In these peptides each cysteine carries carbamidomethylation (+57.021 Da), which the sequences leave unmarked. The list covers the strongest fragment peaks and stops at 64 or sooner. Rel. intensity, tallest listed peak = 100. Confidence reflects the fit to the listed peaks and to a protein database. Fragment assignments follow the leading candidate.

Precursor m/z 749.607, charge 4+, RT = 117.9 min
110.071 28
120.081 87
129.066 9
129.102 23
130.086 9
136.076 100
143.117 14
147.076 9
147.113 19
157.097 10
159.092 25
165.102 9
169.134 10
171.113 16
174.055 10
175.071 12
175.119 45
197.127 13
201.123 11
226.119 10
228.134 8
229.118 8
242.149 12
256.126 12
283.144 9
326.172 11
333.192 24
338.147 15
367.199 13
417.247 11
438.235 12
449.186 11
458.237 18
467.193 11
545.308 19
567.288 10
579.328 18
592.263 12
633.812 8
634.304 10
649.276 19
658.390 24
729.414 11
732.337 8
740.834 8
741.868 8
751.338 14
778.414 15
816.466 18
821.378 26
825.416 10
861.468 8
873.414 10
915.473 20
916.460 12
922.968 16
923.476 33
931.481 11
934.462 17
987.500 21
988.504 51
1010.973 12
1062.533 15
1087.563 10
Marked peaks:
m/z 175.119: y1 +R
m/z 417.247: y3 +LE
m/z 545.308: y4 +Q
m/z 658.390: y5 +L
m/z 729.414: y6 +A
m/z 816.466: y7 +S
m/z 931.481: y8 +D
m/z 988.504: y9 +G
m/z 1087.563: y10 +V
m/z 338.147: b2 +FW(kyn)
m/z 467.193: b3 +E
m/z 916.460: y18-NH3++
m/z 449.186: b3-H2O
m/z 129.066: internal AG
m/z 129.102: internal VG-CO
m/z 143.117: internal GI-CO
m/z 157.097: internal VG
m/z 171.113: internal GI
m/z 201.123: internal IS
m/z 229.118: internal EV
m/z 242.149: internal LQ
m/z 110.071: imm(H)
m/z 120.081: imm(F)
m/z 136.076: imm(Y)
m/z 159.092: imm(W)
Match: FW(kyn)EVISDEHGIDQAGGYVGDSALQLER, tentative

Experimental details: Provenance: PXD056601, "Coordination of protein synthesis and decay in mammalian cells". Organism: Mus musculus. The digesting enzyme was trypsin. Peptides were fragmented with HCD and the spectra were recorded on Orbitrap Exploris 480.